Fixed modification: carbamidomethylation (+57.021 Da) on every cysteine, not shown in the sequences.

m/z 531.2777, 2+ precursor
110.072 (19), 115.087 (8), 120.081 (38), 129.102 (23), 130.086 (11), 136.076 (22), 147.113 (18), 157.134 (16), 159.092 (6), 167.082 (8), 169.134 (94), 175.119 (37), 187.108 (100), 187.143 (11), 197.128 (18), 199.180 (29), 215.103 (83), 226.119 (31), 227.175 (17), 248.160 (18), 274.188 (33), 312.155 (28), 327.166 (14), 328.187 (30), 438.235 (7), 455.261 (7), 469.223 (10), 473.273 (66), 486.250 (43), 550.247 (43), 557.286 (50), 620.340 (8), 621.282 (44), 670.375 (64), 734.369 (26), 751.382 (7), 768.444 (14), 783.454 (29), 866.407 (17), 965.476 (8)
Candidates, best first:
1) DVLLAPMM[Oxidation]R (0.50)
2) DVLLAPM[Oxidation]MR (0.45)
Ions assigned (top candidate): 175.119 -> y1 | 187.108 -> a2 | 215.103 -> b2 | 328.187 -> b3 | 486.250 -> y4-CH4SO | 550.247 -> y4 | 557.286 -> y5-CH4SO | 621.282 -> y5 | 670.375 -> y6-CH4SO | 734.369 -> y6 | 783.454 -> y7-CH4SO

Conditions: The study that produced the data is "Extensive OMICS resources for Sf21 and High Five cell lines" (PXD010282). Species in the dataset: Spodoptera frugiperda and Trichoplusia ni. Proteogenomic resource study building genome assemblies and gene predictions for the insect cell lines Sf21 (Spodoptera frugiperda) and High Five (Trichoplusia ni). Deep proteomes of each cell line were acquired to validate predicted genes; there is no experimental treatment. Experimental condition: strain: Sf21; material: cells; extract: tryptic peptides, high pH reversed-phase prefractionated; method: MaxQuant Andromeda peak list, HCD FTMS. Protease: trypsin. Where isotope peaks gave a fragment's charge, it was converted to its singly charged m/z.